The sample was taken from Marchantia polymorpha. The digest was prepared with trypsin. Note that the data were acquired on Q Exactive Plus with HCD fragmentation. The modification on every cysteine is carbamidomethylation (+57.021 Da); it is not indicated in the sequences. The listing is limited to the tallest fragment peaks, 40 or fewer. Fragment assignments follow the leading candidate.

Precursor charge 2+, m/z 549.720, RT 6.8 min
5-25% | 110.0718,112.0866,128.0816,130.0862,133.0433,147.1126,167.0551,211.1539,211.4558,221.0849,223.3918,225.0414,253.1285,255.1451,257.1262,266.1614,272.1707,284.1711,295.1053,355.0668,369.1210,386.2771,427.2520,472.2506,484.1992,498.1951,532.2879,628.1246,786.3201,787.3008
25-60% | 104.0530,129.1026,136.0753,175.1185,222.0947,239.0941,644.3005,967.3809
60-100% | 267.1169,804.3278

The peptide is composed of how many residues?
The peptide has 9 residues.

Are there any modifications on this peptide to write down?
No reportable modification.

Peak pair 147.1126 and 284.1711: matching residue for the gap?
Gap: 137.0585 | Match: histidine (H) | Residue mass: 137.0589

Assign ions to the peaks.
- 267.1169: a2
- 804.3278: y7
- 129.1026: y1-H2O
- 644.3005: y6
- 104.0530: imm. M
- 136.0753: imm. Y
- 147.1126: y1
- 110.0718: imm. H
- 472.2506: y4
- 133.0433: imm. C(cam)
- 484.1992: y8++
- 266.1614: y2-H2O
- 284.1711: y2
- 130.0862: y1-NH3
- 786.3201: y7-H2O
- 787.3008: y7-NH3

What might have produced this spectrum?
- MYCGDSTHK (99%)

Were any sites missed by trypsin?
No missed sites.